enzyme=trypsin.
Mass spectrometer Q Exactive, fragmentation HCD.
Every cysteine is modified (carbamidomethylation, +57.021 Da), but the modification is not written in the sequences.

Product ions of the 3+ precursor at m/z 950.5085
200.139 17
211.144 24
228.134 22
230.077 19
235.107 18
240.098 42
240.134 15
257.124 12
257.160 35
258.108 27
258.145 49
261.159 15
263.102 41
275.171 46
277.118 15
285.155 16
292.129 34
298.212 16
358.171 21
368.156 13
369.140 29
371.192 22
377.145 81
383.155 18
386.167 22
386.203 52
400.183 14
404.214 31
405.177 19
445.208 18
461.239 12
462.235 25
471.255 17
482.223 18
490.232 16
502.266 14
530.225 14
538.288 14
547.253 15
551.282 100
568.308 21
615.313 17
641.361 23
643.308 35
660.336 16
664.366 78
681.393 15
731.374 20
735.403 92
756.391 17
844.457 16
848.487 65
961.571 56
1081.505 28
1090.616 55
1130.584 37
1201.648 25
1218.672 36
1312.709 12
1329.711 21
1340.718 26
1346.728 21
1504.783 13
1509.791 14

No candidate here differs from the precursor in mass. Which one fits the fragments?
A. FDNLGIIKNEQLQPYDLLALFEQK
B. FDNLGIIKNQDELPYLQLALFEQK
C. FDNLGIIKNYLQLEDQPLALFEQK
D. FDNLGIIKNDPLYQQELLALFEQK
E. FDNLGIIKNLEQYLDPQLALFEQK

Answer: D
Ion matches (b and y): 12 for A, 11 for B, 11 for C, 18 for D and 11 for E.

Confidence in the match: secure
Marked peaks:
  275.171 y2 +QK
  404.214 y3 +E
  551.282 y4 +F
  664.366 y5 +L
  735.403 y6 +A
  848.487 y7 +L
  961.571 y8 +L
  1090.616 y9 +E
  1218.672 y10 +Q
  1346.728 y11 +Q
  1509.791 y12 +Y
  263.102 b2 +FD
  377.145 b3 +N
  490.232 b4 +L
  547.253 b5 +G
  660.336 b6 +I
  1130.584 b10
  1340.718 b12 +PL
  257.160 y2-H2O
  258.145 y2-NH3
  386.203 y3-H2O
  1201.648 y10-NH3
  1329.711 y11-NH3
  530.225 b5-NH3
  643.308 b6-NH3
  756.391 b7-NH3
  235.107 a2
  462.235 a4
  200.139 internal-NL-CO
  211.144 internal-PL
  228.134 internal-NL
  230.077 internal-DN
  240.098 internal-QE-H2O
  257.124 internal-QQ
  258.108 internal-QE
  261.159 internal-LF
  277.118 internal-FE
  285.155 internal-NLG
  292.129 internal-YQ
  298.212 internal-LLA
  358.171 internal-KND
  368.156 internal-QQE-H2O
  371.192 internal-QEL
  386.167 internal-QQE
  400.183 internal-DNLG
  405.177 internal-FEQ
  461.239 internal-ALFE
  471.255 internal-IKND
  502.266 internal-PLYQ